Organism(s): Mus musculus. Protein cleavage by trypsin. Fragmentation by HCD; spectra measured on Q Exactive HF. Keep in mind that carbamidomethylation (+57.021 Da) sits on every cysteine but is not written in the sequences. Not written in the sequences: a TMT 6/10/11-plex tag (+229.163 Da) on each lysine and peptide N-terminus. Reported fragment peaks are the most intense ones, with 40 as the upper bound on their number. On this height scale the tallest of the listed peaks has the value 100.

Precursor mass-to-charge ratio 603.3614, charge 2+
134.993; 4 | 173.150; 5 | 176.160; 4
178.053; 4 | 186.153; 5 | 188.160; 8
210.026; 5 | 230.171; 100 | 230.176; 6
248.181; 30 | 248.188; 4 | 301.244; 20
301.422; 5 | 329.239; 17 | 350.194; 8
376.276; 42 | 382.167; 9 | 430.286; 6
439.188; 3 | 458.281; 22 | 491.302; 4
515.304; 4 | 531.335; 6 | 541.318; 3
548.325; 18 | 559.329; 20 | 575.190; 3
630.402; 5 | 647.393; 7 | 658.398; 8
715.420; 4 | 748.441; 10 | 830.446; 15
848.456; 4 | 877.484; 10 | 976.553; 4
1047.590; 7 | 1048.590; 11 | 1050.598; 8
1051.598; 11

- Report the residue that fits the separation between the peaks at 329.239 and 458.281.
  The gap comes to 129.042. The residue that fits is glutamate (E), residue mass 129.043.

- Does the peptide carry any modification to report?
  None to report.

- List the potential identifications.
  VETVGDK
Conf.: very strong

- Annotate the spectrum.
  376.276 y1
491.302 y2
548.325 y3
647.393 y4
748.441 y5
877.484 y6
329.239 b1
458.281 b2
559.329 b3
658.398 b4
715.420 b5
830.446 b6
541.318 b3-H2O
301.244 a1
430.286 a2
531.335 a3
630.402 a4
230.171 intact tag

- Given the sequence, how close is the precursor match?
  Calculated m/z: 603.3607; error: +1.1 ppm.

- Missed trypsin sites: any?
  No site was missed.